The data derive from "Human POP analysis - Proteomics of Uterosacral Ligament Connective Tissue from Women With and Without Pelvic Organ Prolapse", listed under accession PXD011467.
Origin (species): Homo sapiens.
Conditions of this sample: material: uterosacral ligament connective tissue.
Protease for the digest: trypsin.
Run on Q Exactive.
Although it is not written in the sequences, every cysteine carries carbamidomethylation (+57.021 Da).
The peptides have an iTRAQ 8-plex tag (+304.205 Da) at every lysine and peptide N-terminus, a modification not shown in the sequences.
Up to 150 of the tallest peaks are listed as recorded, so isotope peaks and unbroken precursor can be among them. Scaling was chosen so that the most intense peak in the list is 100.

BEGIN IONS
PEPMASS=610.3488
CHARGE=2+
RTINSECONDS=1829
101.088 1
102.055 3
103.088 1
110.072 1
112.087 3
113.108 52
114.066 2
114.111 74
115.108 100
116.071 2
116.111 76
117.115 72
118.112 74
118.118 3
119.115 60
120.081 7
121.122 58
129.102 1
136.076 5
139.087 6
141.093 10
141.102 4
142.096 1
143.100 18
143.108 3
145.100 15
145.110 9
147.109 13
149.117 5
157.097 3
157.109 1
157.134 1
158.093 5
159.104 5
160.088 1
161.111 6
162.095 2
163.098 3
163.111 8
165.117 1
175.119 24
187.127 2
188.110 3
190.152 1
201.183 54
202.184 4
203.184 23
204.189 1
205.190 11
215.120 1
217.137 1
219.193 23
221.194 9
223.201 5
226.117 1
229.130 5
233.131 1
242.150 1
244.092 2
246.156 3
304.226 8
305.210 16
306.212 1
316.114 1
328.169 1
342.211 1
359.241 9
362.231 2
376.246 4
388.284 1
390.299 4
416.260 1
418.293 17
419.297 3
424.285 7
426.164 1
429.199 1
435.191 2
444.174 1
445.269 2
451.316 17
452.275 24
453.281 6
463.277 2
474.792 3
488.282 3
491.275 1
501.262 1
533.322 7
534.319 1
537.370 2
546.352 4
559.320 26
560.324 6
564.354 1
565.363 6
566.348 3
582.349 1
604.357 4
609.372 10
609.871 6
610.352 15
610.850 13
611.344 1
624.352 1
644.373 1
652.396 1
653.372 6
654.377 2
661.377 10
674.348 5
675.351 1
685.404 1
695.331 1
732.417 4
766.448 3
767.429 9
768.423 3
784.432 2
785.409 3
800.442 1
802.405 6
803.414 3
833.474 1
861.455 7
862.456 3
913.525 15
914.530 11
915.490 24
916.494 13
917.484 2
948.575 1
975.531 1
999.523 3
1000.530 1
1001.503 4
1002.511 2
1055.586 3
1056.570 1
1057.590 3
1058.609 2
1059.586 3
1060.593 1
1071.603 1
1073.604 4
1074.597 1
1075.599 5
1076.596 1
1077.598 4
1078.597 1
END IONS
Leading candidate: LQDAEIAR, probability 0.99
Modifications: only the fixed ones | Calculated mass: 1218.6875 Da | Error: -3.7 ppm | Matched intensity: 59% | Bond coverage: 7 of 7 | Protein match: Protein S100-A6 (S100A6, P06703) | Location: 48-55 | Taxon: Homo sapiens | Measured neutral mass: 1218.683 Da
Annotated peaks:
102.055	imm. E
112.087	imm. R-NH3
113.108	tag reporter
114.111	tag reporter
115.108	tag reporter
116.111	tag reporter
117.115	tag reporter
118.112	tag reporter
118.118	tag reporter
119.115	tag reporter
121.122	tag reporter
157.109	y1-H2O
158.093	y1-NH3
175.119	y1
229.130	y2-NH3
246.156	y2
305.210	tag ion
306.212	tag ion M+1
316.114	internal DAE
342.211	y3-NH3
359.241	y3
390.299	a1
418.293	b1
419.297	b1 M+1
429.199	internal DAEI
444.174	internal QDAE
488.282	y4
546.352	b2
559.320	y5
560.324	y5 M+1
610.352	prec++
610.850	prec++ M+1
661.377	b3
674.348	y6
675.351	y6 M+1
732.417	b4
802.405	y7
803.414	y7 M+1
861.455	b5
862.456	b5 M+1